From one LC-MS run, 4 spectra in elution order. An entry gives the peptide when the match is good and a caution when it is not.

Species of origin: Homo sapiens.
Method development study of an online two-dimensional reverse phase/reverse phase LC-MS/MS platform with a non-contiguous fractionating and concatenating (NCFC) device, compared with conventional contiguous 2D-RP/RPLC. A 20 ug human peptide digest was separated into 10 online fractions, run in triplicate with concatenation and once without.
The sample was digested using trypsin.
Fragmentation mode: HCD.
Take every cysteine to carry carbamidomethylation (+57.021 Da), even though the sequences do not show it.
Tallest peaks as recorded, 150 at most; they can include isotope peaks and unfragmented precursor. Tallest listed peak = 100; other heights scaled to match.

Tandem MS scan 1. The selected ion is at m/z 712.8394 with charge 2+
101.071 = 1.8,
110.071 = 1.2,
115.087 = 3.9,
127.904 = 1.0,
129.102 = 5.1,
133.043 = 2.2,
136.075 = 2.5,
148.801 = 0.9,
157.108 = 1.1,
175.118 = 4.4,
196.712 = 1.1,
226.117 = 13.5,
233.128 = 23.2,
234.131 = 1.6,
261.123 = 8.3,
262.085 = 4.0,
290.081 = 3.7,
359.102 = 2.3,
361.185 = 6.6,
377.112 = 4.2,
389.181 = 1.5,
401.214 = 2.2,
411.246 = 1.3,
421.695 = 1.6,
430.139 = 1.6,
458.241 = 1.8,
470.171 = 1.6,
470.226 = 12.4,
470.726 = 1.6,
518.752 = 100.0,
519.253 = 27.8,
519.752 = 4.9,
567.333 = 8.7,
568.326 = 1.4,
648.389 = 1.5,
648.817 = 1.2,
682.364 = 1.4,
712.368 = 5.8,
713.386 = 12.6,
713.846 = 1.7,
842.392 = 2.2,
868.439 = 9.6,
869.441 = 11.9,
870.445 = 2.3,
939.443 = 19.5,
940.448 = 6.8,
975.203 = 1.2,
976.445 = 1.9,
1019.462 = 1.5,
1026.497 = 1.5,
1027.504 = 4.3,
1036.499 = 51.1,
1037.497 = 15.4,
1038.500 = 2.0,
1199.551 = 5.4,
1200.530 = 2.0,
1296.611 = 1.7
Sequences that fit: {"GAPYPPCDGVHVR": "almost certain"}
Modifications: only the fixed ones | Calculated mass: 1423.6667 Da
Fragment matches: a2 (101.071), immonium H (110.071), immonium C(cam) (133.043), immonium Y (136.075), y1-H2O (157.108), y1 (175.118), b3 (226.117), internal PY-CO (233.128), internal PY-CO iso1 (234.131), internal PY (261.123), a4 (361.185), b4 (389.181), y3 (411.246), y7²⁺ (421.695), internal PCDG (430.139), internal PPCD (470.171), y8²⁺ (470.226), y8²⁺ iso1 (470.726), y9²⁺ (518.752), y9²⁺ iso1 (519.253), y9²⁺ iso2 (519.752), y5 (567.333), y6 (682.364), y7 (842.392), y8 (939.443), y8 iso1 (940.448), y9-NH3 (1019.462), y9 (1036.499), y9 iso1 (1037.497), y9 iso2 (1038.500), y10 (1199.551), y11 (1296.611)

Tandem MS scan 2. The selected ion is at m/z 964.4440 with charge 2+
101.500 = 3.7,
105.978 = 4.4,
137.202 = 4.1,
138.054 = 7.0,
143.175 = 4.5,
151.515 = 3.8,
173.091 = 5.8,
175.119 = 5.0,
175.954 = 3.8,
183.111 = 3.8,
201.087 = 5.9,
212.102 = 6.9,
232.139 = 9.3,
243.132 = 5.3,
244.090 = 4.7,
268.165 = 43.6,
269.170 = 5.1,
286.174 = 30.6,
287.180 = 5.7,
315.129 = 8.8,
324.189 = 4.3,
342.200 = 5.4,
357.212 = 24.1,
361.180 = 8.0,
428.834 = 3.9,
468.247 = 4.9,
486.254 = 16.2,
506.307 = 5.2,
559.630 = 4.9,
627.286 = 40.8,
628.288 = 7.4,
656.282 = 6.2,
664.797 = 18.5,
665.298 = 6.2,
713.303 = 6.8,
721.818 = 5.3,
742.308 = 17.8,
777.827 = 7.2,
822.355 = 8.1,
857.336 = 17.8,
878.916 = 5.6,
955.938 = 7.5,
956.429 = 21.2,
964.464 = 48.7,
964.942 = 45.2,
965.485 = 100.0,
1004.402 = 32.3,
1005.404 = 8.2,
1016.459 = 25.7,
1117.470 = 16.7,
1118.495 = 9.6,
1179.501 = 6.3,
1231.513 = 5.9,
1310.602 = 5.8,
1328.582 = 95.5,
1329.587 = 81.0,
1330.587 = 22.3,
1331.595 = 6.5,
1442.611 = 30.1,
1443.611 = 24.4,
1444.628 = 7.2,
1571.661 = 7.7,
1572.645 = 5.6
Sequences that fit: {"ATLAENPNLFDDHEEGR": "almost certain"}
Modifications: none | Calculated mass: 1926.8708 Da
Fragment matches: b2 (173.091), y1 (175.119), internal AE (201.087), internal NP (212.102), y2 (232.139), internal EN (244.090), b3-H2O (268.165), b3-H2O iso1 (269.170), b3 (286.174), b3 iso1 (287.180), internal AEN (315.129), b4 (357.212), y3 (361.180), b5-H2O (468.247), b5 (486.254), y5 (627.286), y5 iso1 (628.288), y11-NH3²⁺ (656.282), y11²⁺ (664.797), y11²⁺ iso1 (665.298), y12-NH3²⁺ (713.303), y12²⁺ (721.818), y6 (742.308), y13-NH3²⁺ (777.827), y7 (857.336), precursor-NH3²⁺ (955.938), y8 (1004.402), y8 iso1 (1005.404), y9 (1117.470), y10 (1231.513), y11 (1328.582), y11 iso1 (1329.587), y11 iso2 (1330.587), y11 iso3 (1331.595), y12 (1442.611), y12 iso1 (1443.611), y13 (1571.661)

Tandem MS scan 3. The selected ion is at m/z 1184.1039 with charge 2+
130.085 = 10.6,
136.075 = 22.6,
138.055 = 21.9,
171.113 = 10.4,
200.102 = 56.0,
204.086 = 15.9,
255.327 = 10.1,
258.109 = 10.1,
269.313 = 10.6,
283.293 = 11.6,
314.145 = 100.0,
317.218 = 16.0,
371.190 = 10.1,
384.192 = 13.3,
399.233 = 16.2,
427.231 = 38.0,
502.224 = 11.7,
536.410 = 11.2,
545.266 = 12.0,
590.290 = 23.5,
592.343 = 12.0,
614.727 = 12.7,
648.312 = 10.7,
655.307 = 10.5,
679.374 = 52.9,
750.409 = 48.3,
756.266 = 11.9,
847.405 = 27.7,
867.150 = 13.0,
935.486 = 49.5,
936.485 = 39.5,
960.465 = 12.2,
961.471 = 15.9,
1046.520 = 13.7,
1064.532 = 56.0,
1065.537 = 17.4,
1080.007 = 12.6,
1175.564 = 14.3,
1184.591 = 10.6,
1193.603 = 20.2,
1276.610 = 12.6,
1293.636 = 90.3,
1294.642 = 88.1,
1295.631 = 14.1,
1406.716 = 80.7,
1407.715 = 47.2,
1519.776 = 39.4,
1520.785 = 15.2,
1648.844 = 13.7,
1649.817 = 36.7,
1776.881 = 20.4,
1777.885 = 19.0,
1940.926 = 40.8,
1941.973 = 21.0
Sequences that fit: {"AQNLYQELLTQEGQASFQGLK isolated at M+1": "highly likely"}
Modifications: none | Calculated mass: 2365.1914 Da
Fragment matches: y1-NH3 (130.085), immonium Y (136.075), internal GL (171.113), b2 (200.102), internal QE (258.109), b3 (314.145), y3 (317.218), internal QEL (371.190), a4 (399.233), b4 (427.231), b5 (590.290), y5 (592.343), y6 (679.374), y7 (750.409), y9 (935.486), y9 iso1 (936.485), b8 (960.465), y17-H2O²⁺ (961.471), y10-H2O (1046.520), y10 (1064.532), y10 iso1 (1065.537), y11-NH3 (1175.564), y12-NH3 (1276.610), y12 (1293.636), y12 iso1 (1294.642), y13 (1406.716), y13 iso1 (1407.715), y15 (1648.844), y16 (1776.881), y16 iso1 (1777.885)

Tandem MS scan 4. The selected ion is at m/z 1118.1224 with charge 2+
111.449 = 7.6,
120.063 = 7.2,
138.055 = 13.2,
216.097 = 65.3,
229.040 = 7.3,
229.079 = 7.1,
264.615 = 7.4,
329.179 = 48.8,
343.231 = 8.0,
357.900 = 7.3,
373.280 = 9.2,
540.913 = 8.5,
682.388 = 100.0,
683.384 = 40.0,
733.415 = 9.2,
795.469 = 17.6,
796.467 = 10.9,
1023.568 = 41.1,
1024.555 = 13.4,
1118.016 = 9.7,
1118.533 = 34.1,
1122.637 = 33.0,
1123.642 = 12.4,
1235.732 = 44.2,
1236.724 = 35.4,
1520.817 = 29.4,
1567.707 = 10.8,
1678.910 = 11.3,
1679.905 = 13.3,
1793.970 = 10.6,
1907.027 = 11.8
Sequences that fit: {"TNILNSEQ[Deamidated]VIVEVLPNQPVK": "about even", "TNILNSEQVIVEVLPNQPVK isolated at M+1": "less likely", "TNILN[Deamidated]SEQVIVEVLPNQPVK": "less likely"}
Fragment matches for the first candidate: b2 (216.097), b3 (329.179), y3 (343.231), y6 (682.388), y7 (795.469), y7 iso1 (796.467), y9 (1023.568), y10 (1122.637), y10 iso1 (1123.642), y11 (1235.732), y11 iso1 (1236.724), y15 (1679.905), y16 (1793.970), y17 (1907.027)